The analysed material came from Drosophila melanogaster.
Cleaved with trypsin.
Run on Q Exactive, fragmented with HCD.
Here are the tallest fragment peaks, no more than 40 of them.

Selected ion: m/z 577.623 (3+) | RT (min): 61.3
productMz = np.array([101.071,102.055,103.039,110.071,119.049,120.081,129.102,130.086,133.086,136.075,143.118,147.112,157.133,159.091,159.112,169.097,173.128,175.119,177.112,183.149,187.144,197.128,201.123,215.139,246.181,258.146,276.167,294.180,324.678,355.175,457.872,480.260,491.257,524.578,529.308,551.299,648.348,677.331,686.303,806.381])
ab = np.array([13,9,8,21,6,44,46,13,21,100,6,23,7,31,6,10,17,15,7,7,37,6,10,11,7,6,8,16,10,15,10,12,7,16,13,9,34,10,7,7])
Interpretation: TLKDQYGNYPAWFK (prob. 90%)
PTMs: none; Molecular formula: C83H115N19O22; Calculated monoisotopic mass: 1729.8464 Da; Explained intensity: 66%; Protein: GEO12024p1 (Dmel\CG15019, Q9VZC8); Protein positions: 103-116; Order not fixed by the main ion series: T1-L2, K3-Y9
Peak identities: 101.071 -> imm(Q), 120.081 -> imm(F), 129.102 -> y1-H2O+, 130.086 -> y1-NH3+, 136.075 -> imm(Y), 147.112 -> y1+, 159.091 -> imm(W), 169.097 -> int PA, 187.144 -> a2+, 197.128 -> b2-H2O+, 215.139 -> b2+, 294.180 -> y2+, 324.678 -> y5++, 355.175 -> int PAW, 480.260 -> y3+, 551.299 -> y4+, 648.348 -> y5+, 686.303 -> y11-NH3++